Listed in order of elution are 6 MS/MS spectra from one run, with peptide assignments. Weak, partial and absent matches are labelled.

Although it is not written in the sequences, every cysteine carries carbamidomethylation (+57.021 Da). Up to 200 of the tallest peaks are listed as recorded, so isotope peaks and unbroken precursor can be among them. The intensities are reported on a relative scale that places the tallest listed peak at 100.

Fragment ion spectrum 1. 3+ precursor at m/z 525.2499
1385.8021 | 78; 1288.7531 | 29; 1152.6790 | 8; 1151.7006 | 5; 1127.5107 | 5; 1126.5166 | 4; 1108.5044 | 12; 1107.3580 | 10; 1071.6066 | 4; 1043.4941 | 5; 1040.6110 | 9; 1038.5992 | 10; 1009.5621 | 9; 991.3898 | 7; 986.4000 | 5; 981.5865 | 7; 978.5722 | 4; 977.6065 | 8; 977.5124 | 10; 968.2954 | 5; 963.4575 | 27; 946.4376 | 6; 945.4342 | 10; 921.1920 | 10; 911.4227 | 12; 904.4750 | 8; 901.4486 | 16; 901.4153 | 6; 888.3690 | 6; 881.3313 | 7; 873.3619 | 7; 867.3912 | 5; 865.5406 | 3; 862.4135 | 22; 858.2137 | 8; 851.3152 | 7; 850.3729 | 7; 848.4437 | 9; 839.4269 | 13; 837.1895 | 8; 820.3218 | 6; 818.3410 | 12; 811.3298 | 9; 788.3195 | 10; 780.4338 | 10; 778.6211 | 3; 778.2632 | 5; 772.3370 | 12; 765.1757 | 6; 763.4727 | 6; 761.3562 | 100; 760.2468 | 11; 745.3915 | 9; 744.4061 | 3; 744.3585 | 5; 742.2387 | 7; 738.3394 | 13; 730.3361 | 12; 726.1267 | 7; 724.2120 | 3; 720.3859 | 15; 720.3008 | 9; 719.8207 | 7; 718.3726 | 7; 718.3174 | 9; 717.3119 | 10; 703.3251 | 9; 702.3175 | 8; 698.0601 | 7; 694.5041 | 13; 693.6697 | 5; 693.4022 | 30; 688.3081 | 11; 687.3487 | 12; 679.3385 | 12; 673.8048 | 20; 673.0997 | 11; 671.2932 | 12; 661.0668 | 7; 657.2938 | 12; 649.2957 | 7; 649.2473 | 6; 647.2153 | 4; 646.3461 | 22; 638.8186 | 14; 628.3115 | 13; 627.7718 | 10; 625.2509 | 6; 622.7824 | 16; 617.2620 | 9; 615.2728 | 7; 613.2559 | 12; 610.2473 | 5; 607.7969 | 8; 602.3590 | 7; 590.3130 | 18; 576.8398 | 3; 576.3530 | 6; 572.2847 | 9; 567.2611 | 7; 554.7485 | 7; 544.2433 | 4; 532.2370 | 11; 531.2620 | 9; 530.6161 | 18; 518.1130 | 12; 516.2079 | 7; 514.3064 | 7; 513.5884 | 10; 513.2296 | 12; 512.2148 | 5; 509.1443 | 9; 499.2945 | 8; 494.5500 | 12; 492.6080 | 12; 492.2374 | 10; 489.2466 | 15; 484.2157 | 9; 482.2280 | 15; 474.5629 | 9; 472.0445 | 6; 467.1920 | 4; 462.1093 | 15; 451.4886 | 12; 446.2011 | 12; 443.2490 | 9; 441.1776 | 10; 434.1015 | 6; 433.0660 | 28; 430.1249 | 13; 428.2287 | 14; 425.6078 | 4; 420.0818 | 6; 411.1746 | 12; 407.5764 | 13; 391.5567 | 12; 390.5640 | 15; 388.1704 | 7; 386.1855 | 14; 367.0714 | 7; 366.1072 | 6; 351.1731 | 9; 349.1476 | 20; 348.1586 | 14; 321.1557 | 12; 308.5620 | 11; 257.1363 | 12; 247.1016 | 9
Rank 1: VAGGYYTTDGFSAHK
How sure: 0.90
PTMs: none
Precursor mass error: +4.4 ppm
Backbone bonds with an ion: 6 of 14
Labelled peaks:
* 761.3562 = y_7
* 862.4135 = y_8
* 963.4575 = y_9
* 482.2280 = y_9²⁺
* 1126.5166 = y_10
* 673.8048 = y_12²⁺
* 702.3175 = y_13²⁺
* 572.2847 = y_5-NH3
* 628.3115 = y_6-H2O
* 945.4342 = y_9-H2O
* 1108.5044 = y_10-H2O
* 554.7485 = y_10-H2O²⁺
* 946.4376 = y_9-H2O M+1
* 1127.5107 = y_10 M+1

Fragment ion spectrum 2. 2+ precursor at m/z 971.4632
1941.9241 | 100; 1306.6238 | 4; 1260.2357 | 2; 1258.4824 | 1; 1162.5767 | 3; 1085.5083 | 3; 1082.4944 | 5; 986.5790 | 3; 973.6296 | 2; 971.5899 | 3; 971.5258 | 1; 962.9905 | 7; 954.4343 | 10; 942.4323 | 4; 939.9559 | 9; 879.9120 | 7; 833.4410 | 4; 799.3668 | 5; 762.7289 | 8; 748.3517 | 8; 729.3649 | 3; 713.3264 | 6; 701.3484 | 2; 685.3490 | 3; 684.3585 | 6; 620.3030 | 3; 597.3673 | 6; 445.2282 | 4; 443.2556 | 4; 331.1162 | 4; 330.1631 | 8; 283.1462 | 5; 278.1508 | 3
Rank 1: ALGMVM[Oxidation]QLPEGDRYSMK
How sure: 0.45
Competing matches: ALGM[Oxidation]VMQLPEGDRYSMK, probability 0.45
Labelled peaks for the first candidate:
* 278.1508 = y_2
* 684.3585 = y_5
* 799.3668 = y_6
* 1082.4944 = y_9
* 1306.6238 = y_11-NH3
* 1941.9241 = precursor

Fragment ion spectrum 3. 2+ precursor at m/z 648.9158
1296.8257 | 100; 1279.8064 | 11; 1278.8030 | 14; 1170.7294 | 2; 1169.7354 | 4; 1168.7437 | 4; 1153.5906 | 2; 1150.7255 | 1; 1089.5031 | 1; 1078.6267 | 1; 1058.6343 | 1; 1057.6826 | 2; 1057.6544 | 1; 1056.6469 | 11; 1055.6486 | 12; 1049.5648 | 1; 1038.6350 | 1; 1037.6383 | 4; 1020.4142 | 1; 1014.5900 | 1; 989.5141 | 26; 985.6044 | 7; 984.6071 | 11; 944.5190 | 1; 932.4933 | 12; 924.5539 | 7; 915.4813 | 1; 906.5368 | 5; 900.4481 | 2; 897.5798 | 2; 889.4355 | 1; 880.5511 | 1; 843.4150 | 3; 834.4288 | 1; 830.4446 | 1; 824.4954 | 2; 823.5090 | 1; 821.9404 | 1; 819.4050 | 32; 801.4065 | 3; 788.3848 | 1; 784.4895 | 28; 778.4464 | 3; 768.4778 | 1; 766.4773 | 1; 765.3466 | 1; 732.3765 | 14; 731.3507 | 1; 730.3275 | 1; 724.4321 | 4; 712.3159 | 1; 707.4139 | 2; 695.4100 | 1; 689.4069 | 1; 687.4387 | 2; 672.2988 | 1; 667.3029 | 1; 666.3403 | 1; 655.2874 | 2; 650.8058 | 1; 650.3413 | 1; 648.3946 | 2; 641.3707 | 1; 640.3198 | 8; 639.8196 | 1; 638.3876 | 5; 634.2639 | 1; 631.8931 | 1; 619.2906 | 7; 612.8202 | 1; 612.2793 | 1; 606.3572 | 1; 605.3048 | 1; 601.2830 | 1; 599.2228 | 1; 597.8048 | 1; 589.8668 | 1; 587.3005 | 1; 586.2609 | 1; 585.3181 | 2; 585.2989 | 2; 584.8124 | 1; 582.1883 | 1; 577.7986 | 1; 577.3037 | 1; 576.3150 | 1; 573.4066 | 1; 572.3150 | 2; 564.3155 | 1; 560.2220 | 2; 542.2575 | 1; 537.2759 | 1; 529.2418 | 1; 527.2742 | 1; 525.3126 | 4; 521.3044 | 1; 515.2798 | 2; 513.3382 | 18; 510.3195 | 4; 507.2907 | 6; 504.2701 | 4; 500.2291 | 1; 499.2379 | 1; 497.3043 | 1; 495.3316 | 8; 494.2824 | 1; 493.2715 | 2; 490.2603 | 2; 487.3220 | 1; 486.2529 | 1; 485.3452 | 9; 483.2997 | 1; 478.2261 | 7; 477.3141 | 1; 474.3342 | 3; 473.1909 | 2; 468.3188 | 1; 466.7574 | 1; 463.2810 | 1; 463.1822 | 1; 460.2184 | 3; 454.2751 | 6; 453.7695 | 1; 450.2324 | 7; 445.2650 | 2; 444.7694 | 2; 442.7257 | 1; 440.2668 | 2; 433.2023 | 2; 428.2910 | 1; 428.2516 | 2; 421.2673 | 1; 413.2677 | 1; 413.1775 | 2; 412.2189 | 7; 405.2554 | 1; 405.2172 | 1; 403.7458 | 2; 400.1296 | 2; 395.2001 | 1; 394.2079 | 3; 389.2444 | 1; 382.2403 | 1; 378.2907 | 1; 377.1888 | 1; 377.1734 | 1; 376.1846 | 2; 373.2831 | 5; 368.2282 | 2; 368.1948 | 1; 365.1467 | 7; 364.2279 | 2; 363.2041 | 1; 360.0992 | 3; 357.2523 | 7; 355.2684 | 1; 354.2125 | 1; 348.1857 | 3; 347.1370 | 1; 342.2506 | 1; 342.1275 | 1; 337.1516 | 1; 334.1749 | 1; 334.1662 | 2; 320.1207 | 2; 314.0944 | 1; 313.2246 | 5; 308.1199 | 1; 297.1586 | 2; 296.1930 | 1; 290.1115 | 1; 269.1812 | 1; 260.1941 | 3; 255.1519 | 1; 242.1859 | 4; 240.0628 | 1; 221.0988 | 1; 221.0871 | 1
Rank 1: KLASLPNVTIIK
How sure: 0.99
PTMs: none
Precursor mass error: -0.5 ppm
Backbone bonds with an ion: 11 of 11
Labelled peaks:
* 260.1941 = y_2
* 373.2831 = y_3
* 474.3342 = y_4
* 573.4066 = y_5
* 687.4387 = y_6
* 784.4895 = y_7
* 897.5798 = y_8
* 984.6071 = y_9
* 1055.6486 = y_10
* 1168.7437 = y_11
* 242.1859 = b_2
* 313.2246 = b_3
* 513.3382 = b_5
* 724.4321 = b_7
* 823.5090 = b_8
* 924.5539 = b_9
* 1037.6383 = b_10
* 1150.7255 = b_11
* 355.2684 = y_3-H2O
* 766.4773 = y_7-H2O
* 880.5511 = y_8-NH3
* 296.1930 = b_3-NH3
* 382.2403 = b_4-H2O
* 495.3316 = b_5-H2O
* 707.4139 = b_7-NH3
* 354.2125 = b_7-NH3²⁺
* 403.7458 = b_8-NH3²⁺
* 906.5368 = b_9-H2O
* 453.7695 = b_9-H2O²⁺
* 454.2751 = b_9-NH3²⁺
* 510.3195 = b_10-H2O²⁺
* 485.3452 = a_5
* 1296.8257 = precursor
* 412.2189 = SLPN internal
* 428.2516 = NVTI internal
* 638.3876 = PNVTII internal
* 985.6044 = y_9 M+1
* 1038.6350 = b_10 M+1
* 1056.6469 = y_10 M+1
* 1057.6544 = y_10 M+2
Probably mixed in: SGYGLSLDDELK, 2+, precursor 648.82. Ions: b_4 365.1467, y_4 504.2701, y_5 619.2906, y_6 732.3765, y_8 932.4933, y_9 989.5141

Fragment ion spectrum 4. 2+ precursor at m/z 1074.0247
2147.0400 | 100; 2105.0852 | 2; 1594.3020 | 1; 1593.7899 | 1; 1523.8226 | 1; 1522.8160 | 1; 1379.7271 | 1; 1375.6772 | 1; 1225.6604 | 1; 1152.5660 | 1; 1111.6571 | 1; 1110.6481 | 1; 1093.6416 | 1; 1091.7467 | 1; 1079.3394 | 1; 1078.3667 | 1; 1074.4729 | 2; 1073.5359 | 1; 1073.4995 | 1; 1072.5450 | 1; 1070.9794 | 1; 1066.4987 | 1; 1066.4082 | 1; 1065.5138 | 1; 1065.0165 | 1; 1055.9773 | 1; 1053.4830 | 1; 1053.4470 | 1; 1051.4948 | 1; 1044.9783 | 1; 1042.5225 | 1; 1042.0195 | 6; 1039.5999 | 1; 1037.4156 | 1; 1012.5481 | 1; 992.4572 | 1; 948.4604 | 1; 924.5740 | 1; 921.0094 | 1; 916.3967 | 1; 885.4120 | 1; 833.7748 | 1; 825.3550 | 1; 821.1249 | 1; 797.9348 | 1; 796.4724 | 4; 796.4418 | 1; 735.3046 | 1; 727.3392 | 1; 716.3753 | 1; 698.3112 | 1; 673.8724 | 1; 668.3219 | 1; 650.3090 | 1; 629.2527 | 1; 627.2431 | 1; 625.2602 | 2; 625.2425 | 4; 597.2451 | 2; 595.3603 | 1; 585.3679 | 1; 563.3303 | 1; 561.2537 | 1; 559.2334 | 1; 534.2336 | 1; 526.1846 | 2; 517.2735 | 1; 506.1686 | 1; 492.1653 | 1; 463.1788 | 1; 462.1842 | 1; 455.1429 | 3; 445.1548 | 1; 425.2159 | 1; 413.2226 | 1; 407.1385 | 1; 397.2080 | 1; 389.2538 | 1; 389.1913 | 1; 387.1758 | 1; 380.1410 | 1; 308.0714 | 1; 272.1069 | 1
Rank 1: M[Oxidation]CFAVPAEDWKPNPVLTR
How sure: 0.90
PTMs: oxidation on M1
Precursor mass error: +0.4 ppm
Backbone bonds with an ion: 10 of 17
Labelled peaks:
* 389.2538 = y_3
* 585.3679 = y_5
* 796.4724 = y_7
* 924.5740 = y_8
* 1110.6481 = y_9
* 1225.6604 = y_10
* 1522.8160 = y_13
* 308.0714 = b_2
* 455.1429 = b_3
* 526.1846 = b_4
* 625.2425 = b_5
* 1037.4156 = b_9
* 462.1842 = b_4-CH4SO
* 561.2537 = b_5-CH4SO
* 1065.0165 = precursor-H2O²⁺
* 2147.0400 = precursor
* 1065.5138 = precursor-H2O²⁺ M+1
* 1111.6571 = y_9 M+1
* 1523.8226 = y_13 M+1

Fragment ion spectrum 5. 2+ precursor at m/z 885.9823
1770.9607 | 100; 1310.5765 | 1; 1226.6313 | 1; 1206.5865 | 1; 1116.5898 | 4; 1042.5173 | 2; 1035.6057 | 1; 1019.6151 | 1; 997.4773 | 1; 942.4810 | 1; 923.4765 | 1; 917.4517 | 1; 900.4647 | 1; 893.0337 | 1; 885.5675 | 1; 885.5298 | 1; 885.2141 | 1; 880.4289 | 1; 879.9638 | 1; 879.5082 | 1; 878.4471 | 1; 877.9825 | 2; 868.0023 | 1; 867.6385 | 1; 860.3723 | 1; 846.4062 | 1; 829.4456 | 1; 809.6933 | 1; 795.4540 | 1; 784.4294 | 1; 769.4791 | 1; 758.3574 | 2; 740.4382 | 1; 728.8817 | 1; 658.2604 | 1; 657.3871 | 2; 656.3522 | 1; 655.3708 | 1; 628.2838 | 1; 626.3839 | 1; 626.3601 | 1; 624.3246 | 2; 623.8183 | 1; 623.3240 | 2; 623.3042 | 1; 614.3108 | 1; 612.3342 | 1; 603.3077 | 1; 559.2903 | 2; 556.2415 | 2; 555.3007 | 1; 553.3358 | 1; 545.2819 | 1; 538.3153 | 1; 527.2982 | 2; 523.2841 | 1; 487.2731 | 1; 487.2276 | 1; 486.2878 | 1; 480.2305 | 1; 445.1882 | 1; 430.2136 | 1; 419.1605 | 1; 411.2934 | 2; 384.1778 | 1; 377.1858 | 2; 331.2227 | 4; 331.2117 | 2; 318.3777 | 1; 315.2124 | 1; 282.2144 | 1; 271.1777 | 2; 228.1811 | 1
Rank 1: LLALDEGAACLVVDRR
How sure: 0.90
PTMs: only the fixed ones
Precursor mass error: +2.4 ppm
Backbone bonds with an ion: 6 of 15
Labelled peaks:
* 331.2227 = y_2
* 1116.5898 = y_10
* 623.3240 = y_11²⁺
* 829.4456 = y_15²⁺
* 411.2934 = b_4
* 655.3708 = b_6
* 1226.6313 = b_12
* 527.2982 = y_4-H2O
* 626.3839 = y_5-H2O
* 740.4382 = y_6-NH3
* 900.4647 = y_7-NH3
* 614.3108 = y_11-H2O²⁺
* 728.8817 = y_13-NH3²⁺
* 1770.9607 = precursor

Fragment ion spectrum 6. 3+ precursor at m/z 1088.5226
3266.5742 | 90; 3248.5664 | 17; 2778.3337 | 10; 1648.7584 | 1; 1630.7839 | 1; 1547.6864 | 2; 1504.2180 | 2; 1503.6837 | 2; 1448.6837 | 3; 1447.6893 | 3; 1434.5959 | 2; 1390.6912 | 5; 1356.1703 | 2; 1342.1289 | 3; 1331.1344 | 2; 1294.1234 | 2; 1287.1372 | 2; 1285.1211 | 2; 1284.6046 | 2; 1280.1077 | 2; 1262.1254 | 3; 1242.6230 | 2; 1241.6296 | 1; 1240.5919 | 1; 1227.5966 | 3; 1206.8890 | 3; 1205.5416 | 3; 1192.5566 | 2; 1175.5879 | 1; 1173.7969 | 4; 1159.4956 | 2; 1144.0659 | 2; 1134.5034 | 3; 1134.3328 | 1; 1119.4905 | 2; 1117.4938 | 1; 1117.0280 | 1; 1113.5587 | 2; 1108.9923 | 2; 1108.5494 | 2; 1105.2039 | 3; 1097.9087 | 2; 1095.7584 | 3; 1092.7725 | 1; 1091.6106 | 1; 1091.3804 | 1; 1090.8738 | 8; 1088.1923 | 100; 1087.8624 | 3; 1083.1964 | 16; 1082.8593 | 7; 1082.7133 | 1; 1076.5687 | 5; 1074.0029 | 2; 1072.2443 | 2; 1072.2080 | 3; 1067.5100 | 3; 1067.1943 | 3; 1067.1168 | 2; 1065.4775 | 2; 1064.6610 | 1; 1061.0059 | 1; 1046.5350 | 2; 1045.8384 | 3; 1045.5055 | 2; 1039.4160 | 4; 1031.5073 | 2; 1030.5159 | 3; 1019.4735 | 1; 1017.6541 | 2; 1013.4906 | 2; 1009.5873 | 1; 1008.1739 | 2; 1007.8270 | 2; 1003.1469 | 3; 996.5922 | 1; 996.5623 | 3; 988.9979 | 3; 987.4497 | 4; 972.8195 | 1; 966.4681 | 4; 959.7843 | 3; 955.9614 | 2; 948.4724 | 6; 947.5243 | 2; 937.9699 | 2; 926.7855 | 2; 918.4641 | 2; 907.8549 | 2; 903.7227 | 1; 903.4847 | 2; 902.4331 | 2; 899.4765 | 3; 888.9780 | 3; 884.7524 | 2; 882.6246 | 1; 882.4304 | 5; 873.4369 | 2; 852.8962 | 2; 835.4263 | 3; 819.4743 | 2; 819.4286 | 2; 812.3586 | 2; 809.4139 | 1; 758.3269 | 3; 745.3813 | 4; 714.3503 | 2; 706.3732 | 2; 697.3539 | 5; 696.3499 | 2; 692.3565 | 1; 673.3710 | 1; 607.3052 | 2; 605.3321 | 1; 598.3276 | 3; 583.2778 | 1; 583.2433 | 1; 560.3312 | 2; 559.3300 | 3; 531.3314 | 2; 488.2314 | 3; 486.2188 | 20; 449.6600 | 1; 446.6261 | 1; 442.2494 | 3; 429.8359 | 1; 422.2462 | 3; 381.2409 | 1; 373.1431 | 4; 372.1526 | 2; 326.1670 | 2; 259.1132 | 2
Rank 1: GAELDPLWETADADRGNNVYEGAITPM[Oxidation]TLK
How sure: 0.60
Labelled peaks:
* 605.3321 = y_5
* 706.3732 = y_6
* 819.4743 = y_7
* 947.5243 = y_9
* 1076.5687 = y_10
* 1284.6046 = y_23²⁺
* 2778.3337 = y_25
* 1045.8384 = y_28³⁺
* 486.2188 = b_5
* 583.2778 = b_6
* 696.3499 = b_7
* 882.4304 = b_8
* 1067.5100 = y_20-H2O²⁺
* 812.3586 = b_15-NH3²⁺
* 1067.1943 = precursor-CH4SO³⁺
* 1082.8593 = precursor-NH3³⁺
* 1083.1964 = precursor-NH3³⁺ M+1

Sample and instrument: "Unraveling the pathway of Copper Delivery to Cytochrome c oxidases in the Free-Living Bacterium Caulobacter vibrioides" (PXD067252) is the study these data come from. The biological material was derived from Caulobacter vibrioides NA1000. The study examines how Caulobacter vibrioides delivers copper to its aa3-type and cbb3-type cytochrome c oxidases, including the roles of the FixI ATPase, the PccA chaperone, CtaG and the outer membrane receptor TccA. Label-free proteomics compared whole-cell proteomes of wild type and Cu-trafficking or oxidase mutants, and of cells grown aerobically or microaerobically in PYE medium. The protease used was trypsin. Instrument: timsTOF Pro.